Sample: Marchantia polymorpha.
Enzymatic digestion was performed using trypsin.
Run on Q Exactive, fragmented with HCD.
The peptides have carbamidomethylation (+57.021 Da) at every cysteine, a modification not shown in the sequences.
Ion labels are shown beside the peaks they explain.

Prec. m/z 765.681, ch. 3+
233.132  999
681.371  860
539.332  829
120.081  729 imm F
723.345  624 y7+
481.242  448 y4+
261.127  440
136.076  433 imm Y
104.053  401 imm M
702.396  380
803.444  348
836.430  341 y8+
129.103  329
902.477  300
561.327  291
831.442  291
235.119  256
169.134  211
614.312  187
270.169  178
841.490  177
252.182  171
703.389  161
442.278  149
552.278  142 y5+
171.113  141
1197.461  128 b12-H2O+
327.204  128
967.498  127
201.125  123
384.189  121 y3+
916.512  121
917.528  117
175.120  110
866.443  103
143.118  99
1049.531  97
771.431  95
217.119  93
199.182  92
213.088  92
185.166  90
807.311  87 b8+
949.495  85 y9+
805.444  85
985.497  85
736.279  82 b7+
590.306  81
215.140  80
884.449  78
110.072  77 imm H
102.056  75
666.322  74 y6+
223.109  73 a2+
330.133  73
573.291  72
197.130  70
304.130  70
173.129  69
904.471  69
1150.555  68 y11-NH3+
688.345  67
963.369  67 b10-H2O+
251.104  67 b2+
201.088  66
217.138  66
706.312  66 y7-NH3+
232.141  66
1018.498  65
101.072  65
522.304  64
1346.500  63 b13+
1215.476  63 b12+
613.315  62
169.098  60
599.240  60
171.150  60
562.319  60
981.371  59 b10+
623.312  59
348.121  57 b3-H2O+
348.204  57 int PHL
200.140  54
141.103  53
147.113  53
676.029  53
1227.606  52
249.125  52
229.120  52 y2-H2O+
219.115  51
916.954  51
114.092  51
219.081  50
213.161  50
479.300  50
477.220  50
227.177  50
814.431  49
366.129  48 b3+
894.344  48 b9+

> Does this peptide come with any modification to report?
The answer is no.

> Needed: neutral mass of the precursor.
The calculation (m/z − 1.00728) × 3 returns 2294.021 Da.

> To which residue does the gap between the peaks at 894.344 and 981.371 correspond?
That is a gap of 87.027, so it matches serine (S) (residue mass 87.032).

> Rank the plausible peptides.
{"YSDPDSAASSFSMLLGNAPHLD": "99%"}

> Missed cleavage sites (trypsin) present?
No missed cleavages.

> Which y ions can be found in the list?
y3, y4, y5, y6, y7, y8 and y9.